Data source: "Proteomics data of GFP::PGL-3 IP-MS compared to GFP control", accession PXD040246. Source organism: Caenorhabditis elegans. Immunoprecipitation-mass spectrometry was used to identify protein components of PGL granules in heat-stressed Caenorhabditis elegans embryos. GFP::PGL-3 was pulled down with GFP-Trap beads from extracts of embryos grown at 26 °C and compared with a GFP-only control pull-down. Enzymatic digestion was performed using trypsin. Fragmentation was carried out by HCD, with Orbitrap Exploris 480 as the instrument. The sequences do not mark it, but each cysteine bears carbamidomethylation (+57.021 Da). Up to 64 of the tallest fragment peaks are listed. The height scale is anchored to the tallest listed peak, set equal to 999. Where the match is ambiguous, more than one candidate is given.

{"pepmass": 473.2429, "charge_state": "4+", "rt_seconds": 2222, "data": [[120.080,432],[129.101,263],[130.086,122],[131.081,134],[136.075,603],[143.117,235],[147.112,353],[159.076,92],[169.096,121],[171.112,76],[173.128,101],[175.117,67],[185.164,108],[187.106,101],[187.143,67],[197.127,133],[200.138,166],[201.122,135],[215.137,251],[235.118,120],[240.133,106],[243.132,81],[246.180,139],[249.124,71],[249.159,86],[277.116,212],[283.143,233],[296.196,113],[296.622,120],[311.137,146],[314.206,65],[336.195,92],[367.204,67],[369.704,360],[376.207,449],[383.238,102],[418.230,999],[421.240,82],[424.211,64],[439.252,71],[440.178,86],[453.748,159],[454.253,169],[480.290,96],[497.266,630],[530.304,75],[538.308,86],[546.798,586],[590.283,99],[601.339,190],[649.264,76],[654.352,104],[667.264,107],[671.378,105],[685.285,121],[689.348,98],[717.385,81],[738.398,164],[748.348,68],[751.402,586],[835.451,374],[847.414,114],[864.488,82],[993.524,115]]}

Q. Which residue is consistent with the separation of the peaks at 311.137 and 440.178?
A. The step is 129.041; glutamate (E) has residue mass 129.043 and matches it.

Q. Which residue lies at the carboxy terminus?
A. Residue: lysine (K).

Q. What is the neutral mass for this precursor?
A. A neutral mass of 1888.942 Da follows from (m/z − 1.00728) × 4.

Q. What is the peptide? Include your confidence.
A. YFESTGIVSAPHAFHVK
Probability correct: 0.99
Alternative assignments: none found

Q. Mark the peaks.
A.
y7^2: 418.230
y9^2: 497.266
imm. Y: 136.075
y10^2: 546.798
imm. F: 120.080
y7: 835.451
y6^2: 369.704
y1: 147.112
y1-H2O: 129.101
internal GI-CO: 143.117
a2: 283.143
internal FE: 277.116
y5: 601.339
y8^2 13C: 454.253
y6: 738.398
y8^2: 453.748
b2: 311.137
y2: 246.180
y5^3: 201.122
internal TG-CO: 131.081
y1-NH3: 130.086
internal AP: 169.096
b6: 685.285
internal PH: 235.118
y9: 993.524
b6-H2O: 667.264
y3: 383.238
internal VS: 187.106
internal PHAFH: 590.283
internal PHAFHV: 689.348
internal TG: 159.076
b3: 440.178
y14-NH3^2: 717.385
internal GI: 171.112
y4: 530.304

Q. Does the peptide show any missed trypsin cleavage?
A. It has none.

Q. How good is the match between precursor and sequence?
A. Since the calculated m/z is 473.2441, the error works out to -2.5 ppm.

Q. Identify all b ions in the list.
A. b2, b3 and b6.